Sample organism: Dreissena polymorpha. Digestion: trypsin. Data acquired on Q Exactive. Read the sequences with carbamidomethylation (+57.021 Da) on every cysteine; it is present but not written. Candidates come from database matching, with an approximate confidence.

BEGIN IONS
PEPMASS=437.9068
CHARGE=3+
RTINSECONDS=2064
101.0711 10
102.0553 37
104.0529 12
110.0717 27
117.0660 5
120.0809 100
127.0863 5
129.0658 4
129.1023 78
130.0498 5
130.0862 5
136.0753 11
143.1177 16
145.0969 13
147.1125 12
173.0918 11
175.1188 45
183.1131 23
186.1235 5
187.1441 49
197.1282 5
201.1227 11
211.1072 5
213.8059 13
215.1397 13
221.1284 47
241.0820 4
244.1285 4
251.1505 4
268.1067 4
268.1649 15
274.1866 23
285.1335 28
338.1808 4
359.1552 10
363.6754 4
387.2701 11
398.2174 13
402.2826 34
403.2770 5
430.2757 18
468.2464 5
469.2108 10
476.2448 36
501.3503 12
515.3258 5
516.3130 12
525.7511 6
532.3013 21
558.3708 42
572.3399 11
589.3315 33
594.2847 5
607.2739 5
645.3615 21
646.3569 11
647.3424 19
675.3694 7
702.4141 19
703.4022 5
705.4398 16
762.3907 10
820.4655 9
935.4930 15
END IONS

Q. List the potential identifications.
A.
* TFKDDFGVVRK (very high)

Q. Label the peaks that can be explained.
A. F immonium (120.0809); y(1)-H2O+ (129.1023); a(2)+ (221.1284); y(5)+ (558.3708); y(3)+ (402.2826); y(9)++ (532.3013); y(6)+ (705.4398); y(8)+ (935.4930); y(1)+ (147.1125); y(4)+ (501.3503); internal KDD (359.1552); y(7)+ (820.4655); y(1)-NH3+ (130.0862); b(5)+ (607.2739); y(8)++ (468.2464)

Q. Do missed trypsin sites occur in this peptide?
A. n = 2; after K3 and R10.

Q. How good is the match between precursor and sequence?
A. The theoretical value, m/z 437.9067, yields a relative error of +0.2 ppm.

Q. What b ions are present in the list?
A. b5.